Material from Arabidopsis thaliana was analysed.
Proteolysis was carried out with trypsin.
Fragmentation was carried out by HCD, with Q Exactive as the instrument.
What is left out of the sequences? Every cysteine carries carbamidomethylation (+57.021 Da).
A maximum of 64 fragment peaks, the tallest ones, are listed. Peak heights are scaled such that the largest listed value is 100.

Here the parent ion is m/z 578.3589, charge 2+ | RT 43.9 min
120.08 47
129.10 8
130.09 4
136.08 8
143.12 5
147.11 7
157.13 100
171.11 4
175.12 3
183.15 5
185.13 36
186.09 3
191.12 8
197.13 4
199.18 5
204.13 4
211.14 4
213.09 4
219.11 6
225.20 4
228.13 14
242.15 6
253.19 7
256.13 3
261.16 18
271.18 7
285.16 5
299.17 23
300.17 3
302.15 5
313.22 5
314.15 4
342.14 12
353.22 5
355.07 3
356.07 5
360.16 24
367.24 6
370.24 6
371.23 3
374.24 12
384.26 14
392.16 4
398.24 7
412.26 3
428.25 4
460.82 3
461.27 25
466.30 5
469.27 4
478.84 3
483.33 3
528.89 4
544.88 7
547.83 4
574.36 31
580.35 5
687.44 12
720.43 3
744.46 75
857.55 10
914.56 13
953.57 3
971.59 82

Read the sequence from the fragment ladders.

Neutral precursor mass: 1154.703 Da, from m/z 578.3589 at charge 2+.

The y ions, taken from the C-terminus, build up from water plus a proton (19.018):
y1 147.11: +128.09 = K
y2 204.13: +57.02 = G
y3 261.16: +57.03 = G
y4 374.24: +113.08 = L/I
y5 461.27: +87.03 = S
y6 574.36: +113.09 = L/I
y7 687.44: +113.08 = L/I
y8 744.46: +57.02 = G
y9 857.55: +113.09 = L/I
y10 914.56: +57.01 = G
y11 971.59: +57.03 = G
End of the y ladder to MH+: 184.12 = a gap (could be A + L/I, in either order)

b ladder from the N-terminus, baseline proton = 1.007:
b2 185.13: +184.12 = a gap (could be A + L/I, in either order)
b3 242.15: +57.02 = G
b4 299.17: +57.02 = G
b5 412.26: +113.09 = L/I
b6 469.27: +57.01 = G

Together the steps give <gap 184.12>GGLGLLSLGGK, with each open stretch written as its mass. Leu and Ile weigh the same, so both are written L.

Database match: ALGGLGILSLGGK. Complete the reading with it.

- AL: calculated 184.121, observed 184.12
Its calculated mass is 1154.702 Da, and the precursor gives 1154.703.

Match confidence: firm
Fragment matches: [(147.11, "y_1+ +K"), (204.13, "y_2+ +G"), (261.16, "y_3+ +G"), (374.24, "y_4+ +L"), (461.27, "y_5+ +S"), (574.36, "y_6+ +L"), (687.44, "y_7+ +I"), (744.46, "y_8+ +G"), (857.55, "y_9+ +L"), (914.56, "y_10+ +G"), (971.59, "y_11+ +G"), (185.13, "b_2+ +AL"), (242.15, "b_3+ +G"), (299.17, "b_4+ +G"), (412.26, "b_5+ +L"), (469.27, "b_6+ +G"), (129.10, "y_1-H2O+"), (130.09, "y_1-NH3+"), (953.57, "y_11-H2O+"), (157.13, "a_2+"), (271.18, "a_4+"), (384.26, "a_5+"), (143.12, "int(LG-CO)"), (171.11, "int(LG)"), (228.13, "int(LGG)"), (285.16, "int(GGLG)"), (371.23, "int(GILS)")]